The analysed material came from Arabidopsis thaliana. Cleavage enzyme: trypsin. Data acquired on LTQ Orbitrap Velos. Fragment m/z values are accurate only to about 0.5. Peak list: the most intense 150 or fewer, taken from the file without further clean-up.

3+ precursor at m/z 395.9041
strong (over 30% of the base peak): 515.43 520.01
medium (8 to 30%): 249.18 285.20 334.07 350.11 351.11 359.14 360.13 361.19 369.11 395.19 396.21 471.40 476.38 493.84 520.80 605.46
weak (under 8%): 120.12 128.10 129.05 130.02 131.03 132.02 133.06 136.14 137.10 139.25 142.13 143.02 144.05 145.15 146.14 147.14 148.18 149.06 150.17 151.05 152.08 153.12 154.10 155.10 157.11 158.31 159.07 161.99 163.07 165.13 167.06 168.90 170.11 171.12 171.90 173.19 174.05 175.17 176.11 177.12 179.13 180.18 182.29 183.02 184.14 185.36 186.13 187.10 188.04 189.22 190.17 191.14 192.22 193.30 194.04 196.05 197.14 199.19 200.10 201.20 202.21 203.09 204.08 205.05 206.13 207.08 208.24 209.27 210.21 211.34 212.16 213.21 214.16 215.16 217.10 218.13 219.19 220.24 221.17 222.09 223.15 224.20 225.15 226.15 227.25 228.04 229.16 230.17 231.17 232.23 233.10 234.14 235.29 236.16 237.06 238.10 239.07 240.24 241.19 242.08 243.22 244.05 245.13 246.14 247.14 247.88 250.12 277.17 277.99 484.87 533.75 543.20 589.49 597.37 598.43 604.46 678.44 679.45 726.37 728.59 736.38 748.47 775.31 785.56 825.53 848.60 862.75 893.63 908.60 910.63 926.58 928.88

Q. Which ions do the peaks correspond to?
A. y2-NH3 = 243.22, b2 = 245.13, y8++ = 471.40, y4 = 476.38, y9++ = 520.01, y5 = 589.49, b5 = 597.37, b5 M+1 = 598.43

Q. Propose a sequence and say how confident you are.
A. FPRPVLDTLK (prob. 0.99)

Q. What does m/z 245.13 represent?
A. Ion b2 is the peak at m/z 245.13: the first 2 residues (FP), charge 1+.

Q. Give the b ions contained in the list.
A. b2 and b5.